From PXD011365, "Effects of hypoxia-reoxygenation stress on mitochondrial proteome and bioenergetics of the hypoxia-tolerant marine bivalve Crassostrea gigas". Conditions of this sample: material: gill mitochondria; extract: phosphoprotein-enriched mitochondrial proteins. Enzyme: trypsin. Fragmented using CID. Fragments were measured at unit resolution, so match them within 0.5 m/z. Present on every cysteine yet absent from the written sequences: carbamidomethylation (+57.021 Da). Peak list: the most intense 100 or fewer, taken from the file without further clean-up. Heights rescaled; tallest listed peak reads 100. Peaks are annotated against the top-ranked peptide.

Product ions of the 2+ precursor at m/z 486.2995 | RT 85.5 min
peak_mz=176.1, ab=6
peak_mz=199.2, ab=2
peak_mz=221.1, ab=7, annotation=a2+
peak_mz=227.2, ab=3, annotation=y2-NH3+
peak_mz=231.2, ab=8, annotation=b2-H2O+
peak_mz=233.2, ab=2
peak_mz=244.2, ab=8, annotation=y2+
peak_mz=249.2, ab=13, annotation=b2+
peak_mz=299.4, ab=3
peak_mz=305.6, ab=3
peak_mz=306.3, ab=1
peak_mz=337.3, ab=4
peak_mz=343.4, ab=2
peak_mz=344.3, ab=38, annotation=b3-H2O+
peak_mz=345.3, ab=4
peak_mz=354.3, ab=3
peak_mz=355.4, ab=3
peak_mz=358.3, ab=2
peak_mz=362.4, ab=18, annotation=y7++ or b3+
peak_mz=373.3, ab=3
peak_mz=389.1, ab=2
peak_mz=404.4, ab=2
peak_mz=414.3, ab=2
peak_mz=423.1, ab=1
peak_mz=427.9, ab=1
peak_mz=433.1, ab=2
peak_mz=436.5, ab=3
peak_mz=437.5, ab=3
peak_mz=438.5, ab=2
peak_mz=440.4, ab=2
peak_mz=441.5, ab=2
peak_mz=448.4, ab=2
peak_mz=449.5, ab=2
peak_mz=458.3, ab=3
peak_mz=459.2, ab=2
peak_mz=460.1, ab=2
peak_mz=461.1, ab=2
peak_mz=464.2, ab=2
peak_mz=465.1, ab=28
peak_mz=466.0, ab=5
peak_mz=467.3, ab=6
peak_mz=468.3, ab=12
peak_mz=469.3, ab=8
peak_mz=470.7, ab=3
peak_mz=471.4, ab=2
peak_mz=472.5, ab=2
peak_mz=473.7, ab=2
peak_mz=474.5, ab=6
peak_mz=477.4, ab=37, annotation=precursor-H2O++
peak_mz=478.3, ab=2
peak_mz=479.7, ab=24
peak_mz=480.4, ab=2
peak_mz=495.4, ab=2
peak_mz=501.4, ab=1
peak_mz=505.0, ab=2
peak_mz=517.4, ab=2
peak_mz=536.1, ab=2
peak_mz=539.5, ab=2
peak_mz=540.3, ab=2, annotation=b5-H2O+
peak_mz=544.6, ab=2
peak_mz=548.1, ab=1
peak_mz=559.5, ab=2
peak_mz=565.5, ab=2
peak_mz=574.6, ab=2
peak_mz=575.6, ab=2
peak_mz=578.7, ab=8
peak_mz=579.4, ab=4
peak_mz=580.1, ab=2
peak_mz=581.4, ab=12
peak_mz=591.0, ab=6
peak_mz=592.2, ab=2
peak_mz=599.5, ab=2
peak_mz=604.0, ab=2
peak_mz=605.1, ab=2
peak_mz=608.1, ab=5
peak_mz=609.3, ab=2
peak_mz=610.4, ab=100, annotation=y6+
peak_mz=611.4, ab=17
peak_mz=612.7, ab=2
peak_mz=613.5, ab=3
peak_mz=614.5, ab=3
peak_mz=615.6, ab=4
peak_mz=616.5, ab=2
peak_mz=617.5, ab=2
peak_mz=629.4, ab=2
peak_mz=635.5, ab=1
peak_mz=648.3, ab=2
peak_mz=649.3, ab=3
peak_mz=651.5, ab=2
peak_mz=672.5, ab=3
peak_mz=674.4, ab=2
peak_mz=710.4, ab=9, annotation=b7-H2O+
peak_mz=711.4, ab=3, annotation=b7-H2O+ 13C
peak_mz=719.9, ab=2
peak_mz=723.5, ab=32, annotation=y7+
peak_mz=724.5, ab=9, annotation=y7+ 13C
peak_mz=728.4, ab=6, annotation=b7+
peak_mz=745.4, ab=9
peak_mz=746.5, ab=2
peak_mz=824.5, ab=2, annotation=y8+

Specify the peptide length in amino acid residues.
A total of 9 residues.

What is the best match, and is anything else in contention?
FTIPVAVPK (0.99)

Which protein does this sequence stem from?
chitin synthase (A0A8W8NUJ1), residues 1140 to 1148 (shared; other genes: 1).

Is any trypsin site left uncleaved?
No.

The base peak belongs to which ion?
It is y6+ at m/z 610.4: the last 6 residues (PVAVPK), charge 1+.